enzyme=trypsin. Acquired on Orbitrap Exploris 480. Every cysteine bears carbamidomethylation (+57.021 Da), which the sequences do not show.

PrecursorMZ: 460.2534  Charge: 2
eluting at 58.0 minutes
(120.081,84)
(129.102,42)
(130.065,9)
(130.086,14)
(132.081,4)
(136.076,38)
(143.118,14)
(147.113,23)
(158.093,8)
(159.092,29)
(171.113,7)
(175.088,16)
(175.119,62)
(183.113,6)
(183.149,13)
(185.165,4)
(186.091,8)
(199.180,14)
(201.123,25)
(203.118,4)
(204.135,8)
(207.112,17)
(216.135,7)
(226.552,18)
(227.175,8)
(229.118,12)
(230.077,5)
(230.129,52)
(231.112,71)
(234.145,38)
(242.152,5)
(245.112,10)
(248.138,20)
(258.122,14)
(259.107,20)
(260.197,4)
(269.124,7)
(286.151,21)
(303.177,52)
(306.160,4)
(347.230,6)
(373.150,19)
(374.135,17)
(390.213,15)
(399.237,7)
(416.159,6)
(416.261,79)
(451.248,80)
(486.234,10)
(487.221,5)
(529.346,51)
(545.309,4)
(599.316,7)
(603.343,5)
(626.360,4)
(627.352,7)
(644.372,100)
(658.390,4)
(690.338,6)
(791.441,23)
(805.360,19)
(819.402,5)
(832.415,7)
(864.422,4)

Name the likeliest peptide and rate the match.
QFDLLQR
Posterior probability: 99%

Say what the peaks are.
y1 175.119
y2 303.177
y3 416.261
y4 529.346
y5 644.372
y6 791.441
y1-NH3 158.093
y2-NH3 286.151
y3-NH3 399.237
y5-H2O 626.360
y5-NH3 627.352
b2-H2O 258.122
b2-NH3 259.107
b3-H2O 373.150
b3-NH3 374.135
b4-H2O 486.234
b4-NH3 487.221
b5-H2O 599.316
a2 248.138
precursor-H2O(2+) 451.248
int(LL-CO) 199.180
int(DL-CO) 201.123
int(LL) 227.175
int(DL) 229.118
int(LQ) 242.152
imm(F) 120.081

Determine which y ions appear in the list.
y1, y2, y3, y4, y5 and y6.

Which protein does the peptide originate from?
Transcriptional regulator (Ferpe_0781, H9UBK5), residues 48 to 54.

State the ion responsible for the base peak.
The ion y5 gives the peak at m/z 644.372; it corresponds to the last 5 residues (DLLQR), charge 1+.

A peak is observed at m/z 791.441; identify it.
m/z 791.441 is y6: the last 6 residues (FDLLQR), charge 1+.